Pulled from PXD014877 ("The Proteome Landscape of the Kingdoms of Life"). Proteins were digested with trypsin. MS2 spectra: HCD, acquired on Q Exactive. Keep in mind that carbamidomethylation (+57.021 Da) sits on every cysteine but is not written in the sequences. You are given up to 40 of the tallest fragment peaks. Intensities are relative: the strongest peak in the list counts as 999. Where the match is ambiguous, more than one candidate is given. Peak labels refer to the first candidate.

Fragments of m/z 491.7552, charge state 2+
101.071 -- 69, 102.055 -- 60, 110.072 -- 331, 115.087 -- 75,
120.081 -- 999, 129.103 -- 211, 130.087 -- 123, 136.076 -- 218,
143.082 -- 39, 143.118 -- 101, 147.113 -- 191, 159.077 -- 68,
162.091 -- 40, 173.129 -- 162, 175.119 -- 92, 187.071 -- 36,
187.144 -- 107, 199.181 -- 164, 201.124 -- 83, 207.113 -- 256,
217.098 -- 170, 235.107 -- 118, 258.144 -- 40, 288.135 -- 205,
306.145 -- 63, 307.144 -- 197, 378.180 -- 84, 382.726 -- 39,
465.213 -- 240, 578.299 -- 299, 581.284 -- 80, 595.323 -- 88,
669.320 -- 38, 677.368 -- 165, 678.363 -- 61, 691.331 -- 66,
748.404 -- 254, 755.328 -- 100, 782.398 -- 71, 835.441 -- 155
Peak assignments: Imm-F = 120.081 | y1-H2O = 129.103 | y1-NH3 = 130.087 | y1 = 147.113 | int(SA) = 159.077 | int(LS-CO) = 173.129 | int(LS) = 201.124 | a2 = 207.113 | b2-H2O = 217.098 | b2 = 235.107 | int(SAV) = 258.144 | b3-H2O = 288.135 | b3 = 306.145 | y2 = 307.144 | y3 = 378.180 | y4 = 465.213 | y5 = 578.299 | y6 = 677.368 | y7 = 748.404 | y8 = 835.441
Best candidate: FSAVLSACK
Assignment confidence: almost certain, 99%
PTMs: only the fixed ones | Elemental formula: C43H71N11O13S | Calculated mass: 981.4954 Da | Precursor mass error: +0.5 ppm | Matched intensity: 69% | Cleavages seen: 8 of 8 | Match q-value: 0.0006 | Source protein: DNA-dependent protein kinase catalytic subunit (PRKDC, Q8QGX4) | Residues: 1447-1455 | Protein's organism: Gallus gallus